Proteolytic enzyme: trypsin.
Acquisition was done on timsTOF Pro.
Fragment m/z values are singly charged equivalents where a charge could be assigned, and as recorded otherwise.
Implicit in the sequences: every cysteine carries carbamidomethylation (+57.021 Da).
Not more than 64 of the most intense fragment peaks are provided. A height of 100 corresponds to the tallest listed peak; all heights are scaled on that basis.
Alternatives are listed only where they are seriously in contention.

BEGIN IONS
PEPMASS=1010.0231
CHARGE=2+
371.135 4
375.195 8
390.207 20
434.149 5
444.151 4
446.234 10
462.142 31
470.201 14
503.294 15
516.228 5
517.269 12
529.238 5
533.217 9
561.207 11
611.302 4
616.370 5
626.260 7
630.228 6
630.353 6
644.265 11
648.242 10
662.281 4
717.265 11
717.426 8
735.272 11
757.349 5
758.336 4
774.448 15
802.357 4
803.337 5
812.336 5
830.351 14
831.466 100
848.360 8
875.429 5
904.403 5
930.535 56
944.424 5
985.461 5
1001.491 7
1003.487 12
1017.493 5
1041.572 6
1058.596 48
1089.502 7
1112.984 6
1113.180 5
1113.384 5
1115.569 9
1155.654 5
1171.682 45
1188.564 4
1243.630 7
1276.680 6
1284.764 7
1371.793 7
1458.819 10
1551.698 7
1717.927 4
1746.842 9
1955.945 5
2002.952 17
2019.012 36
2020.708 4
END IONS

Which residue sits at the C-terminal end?
Arginine (R)

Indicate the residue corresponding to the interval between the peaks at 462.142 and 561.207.
The difference is 99.065, which corresponds to valine (V), residue mass 99.068.

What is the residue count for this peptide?
It contains 19 residues.

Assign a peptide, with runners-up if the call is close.
WDCVSSILQVGGTIIGSAR
Chance of being right: 99%
Next best: nothing close

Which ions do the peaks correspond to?
390.207 → y4
434.149 → a3
462.142 → b3
503.294 → y5
533.217 → a4
561.207 → b4
616.370 → y6
630.228 → b5-H2O
648.242 → b5
717.265 → b6-H2O
717.426 → y7
735.272 → b6
774.448 → y8
830.351 → b7-H2O
831.466 → y9
848.360 → b7
930.535 → y10
1001.491 → precursor-NH3(2+)
1041.572 → y11-NH3
1058.596 → y11
1089.502 → b9
1171.682 → y12
1188.564 → b10
1284.764 → y13
1371.793 → y14
1458.819 → y15
1717.927 → y17

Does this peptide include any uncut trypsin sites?
Count: 0.

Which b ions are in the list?
b3, b4, b5, b6, b7, b9 and b10.

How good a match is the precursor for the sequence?
The computed m/z is 1010.0200; the error is therefore +3.0 ppm.

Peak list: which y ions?
y4, y5, y6, y7, y8, y9, y10, y11, y12, y13, y14, y15 and y17.